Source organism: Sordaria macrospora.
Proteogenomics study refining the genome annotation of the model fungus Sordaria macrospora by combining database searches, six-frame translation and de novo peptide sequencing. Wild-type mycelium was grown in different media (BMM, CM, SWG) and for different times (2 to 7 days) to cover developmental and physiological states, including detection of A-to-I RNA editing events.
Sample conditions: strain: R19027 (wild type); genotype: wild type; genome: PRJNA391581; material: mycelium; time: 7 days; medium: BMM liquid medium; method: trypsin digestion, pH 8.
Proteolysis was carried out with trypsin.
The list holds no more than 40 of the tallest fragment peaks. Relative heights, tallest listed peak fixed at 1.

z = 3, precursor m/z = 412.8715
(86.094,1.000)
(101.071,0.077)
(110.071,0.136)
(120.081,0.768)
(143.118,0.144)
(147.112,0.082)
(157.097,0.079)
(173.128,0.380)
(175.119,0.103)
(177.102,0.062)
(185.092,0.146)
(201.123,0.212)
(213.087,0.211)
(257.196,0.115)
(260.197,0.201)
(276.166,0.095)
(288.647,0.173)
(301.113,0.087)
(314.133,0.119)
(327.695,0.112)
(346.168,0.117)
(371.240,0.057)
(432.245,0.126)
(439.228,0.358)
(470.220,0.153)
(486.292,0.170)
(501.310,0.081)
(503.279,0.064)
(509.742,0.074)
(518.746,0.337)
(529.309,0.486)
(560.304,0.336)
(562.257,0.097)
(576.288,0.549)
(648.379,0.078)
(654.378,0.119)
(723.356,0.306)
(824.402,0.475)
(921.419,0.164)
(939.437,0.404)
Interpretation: ISPDTFHYTR
Estimated probability: 99%
Other contenders: n/a
Elemental formula: C56H81N15O17; Monoisotopic mass: 1235.5935 Da; Error: -0.7 ppm; Intensity explained: 62%; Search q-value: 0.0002; Specificity: one end was not made by the enzyme
Assignments:
Imm-H: 110.071
Imm-F: 120.081
int SP-CO: 157.097
a2: 173.128
y1: 175.119
int SP: 185.092
b2: 201.123
int PD: 213.087
y2: 276.166
y4++: 288.647
int PDT: 314.133
y8+++: 346.168
y3: 439.228
y7++: 470.220
y8-H2O++: 509.742
y8++: 518.746
y9++: 562.257
y4: 576.288
y5: 723.356
y6: 824.402
y7-H2O: 921.419
y7: 939.437